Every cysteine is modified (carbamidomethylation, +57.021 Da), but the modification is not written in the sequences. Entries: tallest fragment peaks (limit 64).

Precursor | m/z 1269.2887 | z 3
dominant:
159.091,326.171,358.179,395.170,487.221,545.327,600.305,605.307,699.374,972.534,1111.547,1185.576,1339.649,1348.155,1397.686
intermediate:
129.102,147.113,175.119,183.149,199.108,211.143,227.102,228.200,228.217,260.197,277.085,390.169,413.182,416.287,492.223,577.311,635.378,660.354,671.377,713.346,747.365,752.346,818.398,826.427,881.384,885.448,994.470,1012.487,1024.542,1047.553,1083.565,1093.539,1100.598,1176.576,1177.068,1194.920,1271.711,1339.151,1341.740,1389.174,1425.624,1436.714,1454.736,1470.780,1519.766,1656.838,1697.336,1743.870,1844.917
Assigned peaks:
| m/z | ion |
|---|---|
| 129.102 | y1-H2O |
| 147.113 | y1 |
| 159.091 | imm W |
| 183.149 | int PL-CO |
| 199.108 | a2 |
| 211.143 | int PL |
| 227.102 | b2 |
| 260.197 | y2 |
| 277.085 | int M(ox)E |
| 326.171 | int PLD |
| 358.179 | int PLM(ox) |
| 390.169 | int LM(ox)E |
| 395.170 | b3-H2O |
| 413.182 | b3 |
| 416.287 | y4 |
| 487.221 | int PLM(ox)E |
| 492.223 | b4-H2O |
| 545.327 | y5 |
| 600.305 | int PLM(ox)EL |
| 605.307 | b5-H2O |
| 660.354 | y6 |
| 671.377 | y13²⁺ |
| 699.374 | int PLM(ox)ELV |
| 752.346 | b6-H2O |
| 881.384 | b7-H2O |
| 972.534 | y9 |
| 994.470 | b8-H2O |
| 1012.487 | b8 |
| 1047.553 | b9-CH4SO |
| 1083.565 | y10-NH3 |
| 1093.539 | b9-H2O |
| 1100.598 | y10 |
| 1111.547 | b9 |
| 1176.576 | y23-H2O²⁺ |
| 1177.068 | y23-NH3²⁺ |
| 1185.576 | y23²⁺ |
| 1339.151 | y26-H2O²⁺ |
| 1339.649 | y26-NH3²⁺ |
| 1341.740 | y13 |
| 1348.155 | y26²⁺ |
| 1389.174 | y27-NH3²⁺ |
| 1397.686 | y27²⁺ |
| 1436.714 | b12 |
| 1470.780 | y14 |
| 1656.838 | y16 |
| 1697.336 | y32²⁺ |
| 1743.870 | y17 |
| 1844.917 | y18 |
Match: EPWPLM(ox)ELVPLDPENGQTSGEEAGLQPSKDEGVLK
ID confidence: near certain, 99%
Mods: oxidation on M6
Matched intensity: 85%
Bond coverage: 17 of 34
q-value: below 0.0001
Taxon: Homo sapiens
Measured neutral mass: 3804.844 Da

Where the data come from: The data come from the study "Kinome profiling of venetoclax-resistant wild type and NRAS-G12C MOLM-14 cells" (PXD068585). The analysed material came from Homo sapiens. Experimental condition: strain: MOLM-14; material: cells; genotype: NRAS G12C; extract: multiplexed kinase inhibitor bead enrichment. Protein digestion was performed with trypsin. MS instrument: Q Exactive HF | fragmentation: HCD.